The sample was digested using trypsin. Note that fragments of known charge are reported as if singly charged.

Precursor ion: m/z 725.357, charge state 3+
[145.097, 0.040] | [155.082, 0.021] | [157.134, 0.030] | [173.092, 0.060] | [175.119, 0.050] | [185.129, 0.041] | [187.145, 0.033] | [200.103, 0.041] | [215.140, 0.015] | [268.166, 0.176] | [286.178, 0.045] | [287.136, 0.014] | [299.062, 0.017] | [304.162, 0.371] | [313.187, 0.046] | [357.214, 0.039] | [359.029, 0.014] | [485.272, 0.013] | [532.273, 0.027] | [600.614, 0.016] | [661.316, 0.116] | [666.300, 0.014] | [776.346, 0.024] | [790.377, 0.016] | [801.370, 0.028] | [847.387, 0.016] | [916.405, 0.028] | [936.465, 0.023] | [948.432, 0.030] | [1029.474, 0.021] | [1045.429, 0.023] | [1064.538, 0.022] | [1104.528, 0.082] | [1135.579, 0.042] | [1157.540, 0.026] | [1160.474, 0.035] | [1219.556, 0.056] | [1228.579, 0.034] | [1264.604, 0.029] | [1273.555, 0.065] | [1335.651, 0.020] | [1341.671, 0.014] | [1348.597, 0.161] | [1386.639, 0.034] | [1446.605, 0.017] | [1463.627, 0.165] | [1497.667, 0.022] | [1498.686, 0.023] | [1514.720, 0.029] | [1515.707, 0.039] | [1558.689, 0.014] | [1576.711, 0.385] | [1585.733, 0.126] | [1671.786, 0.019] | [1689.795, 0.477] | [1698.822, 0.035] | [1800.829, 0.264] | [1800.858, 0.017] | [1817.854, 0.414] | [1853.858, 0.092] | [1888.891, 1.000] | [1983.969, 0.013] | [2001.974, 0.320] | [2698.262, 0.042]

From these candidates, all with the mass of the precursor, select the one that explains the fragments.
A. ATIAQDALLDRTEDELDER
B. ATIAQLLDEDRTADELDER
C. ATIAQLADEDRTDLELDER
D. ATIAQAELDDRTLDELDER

Answer: B

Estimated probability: 99%
What each peak is: 175.119: y1, 304.162: y2, 532.273: y4, 661.316: y5, 776.346: y6, 847.387: y7, 948.432: y8, 1104.528: y9, 1219.556: y10, 1348.597: y11, 1463.627: y12, 1576.711: y13, 1689.795: y14, 1817.854: y15, 1888.891: y16, 2001.974: y17, 173.092: b2, 286.178: b3, 357.214: b4, 485.272: b5, 287.136: y2-NH3, 1446.605: y12-NH3, 1558.689: y13-H2O, 1671.786: y14-H2O, 1800.829: y15-NH3, 1983.969: y17-H2O, 155.082: b2-H2O, 268.166: b3-H2O, 145.097: a2, 157.134: IA-CO internal, 185.129: IA internal, 187.145: TI-CO internal, 200.103: AQ internal, 215.140: TI internal, 313.187: IAQ internal